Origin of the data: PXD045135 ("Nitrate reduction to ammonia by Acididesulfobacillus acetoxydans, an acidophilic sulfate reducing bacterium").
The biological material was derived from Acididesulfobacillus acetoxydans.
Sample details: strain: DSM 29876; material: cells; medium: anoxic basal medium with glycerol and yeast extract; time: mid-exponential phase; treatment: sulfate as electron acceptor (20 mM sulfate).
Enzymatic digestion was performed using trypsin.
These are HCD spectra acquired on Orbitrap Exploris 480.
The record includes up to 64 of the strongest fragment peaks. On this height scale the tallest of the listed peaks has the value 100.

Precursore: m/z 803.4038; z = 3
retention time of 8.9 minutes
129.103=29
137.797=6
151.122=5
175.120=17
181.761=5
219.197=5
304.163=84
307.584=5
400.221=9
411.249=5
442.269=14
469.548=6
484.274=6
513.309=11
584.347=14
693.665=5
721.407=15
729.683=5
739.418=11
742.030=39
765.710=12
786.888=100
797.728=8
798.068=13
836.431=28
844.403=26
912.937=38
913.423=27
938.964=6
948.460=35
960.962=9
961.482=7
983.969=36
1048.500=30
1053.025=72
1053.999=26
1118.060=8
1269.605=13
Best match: LAKEAAHDPQTVENTRDIDER
Confidence: probable
Chemical formula: C99H162N32O38
Error: +7.0 ppm
Share of listed intensity explained: 77%
Bonds covered: 11 of 20
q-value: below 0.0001
Source protein: Alcohol dehydrogenase (DEACI_1273, A0A8S0X475)
Organism: Acididesulfobacillus acetoxydans
Order not shown by the fragments: P9-D17, I18-D19
Labelled peaks: y13++ = 786.89; y2 = 304.16; b19++ = 1053.03; y19+++ = 742.03; y15++ = 912.94; y17++ = 983.97; y16++ = 948.46; y18++ = 1048.50; b8 = 836.43; y14++ = 844.40; y1 = 175.12; b7 = 721.41; b4 = 442.27; b6 = 584.35; precursor-NH3+++ isotope = 798.07; y20+++ = 765.71; b5 = 513.31; int. AKEA = 400.22; precursor-NH3+++ = 797.73; b17++ = 938.96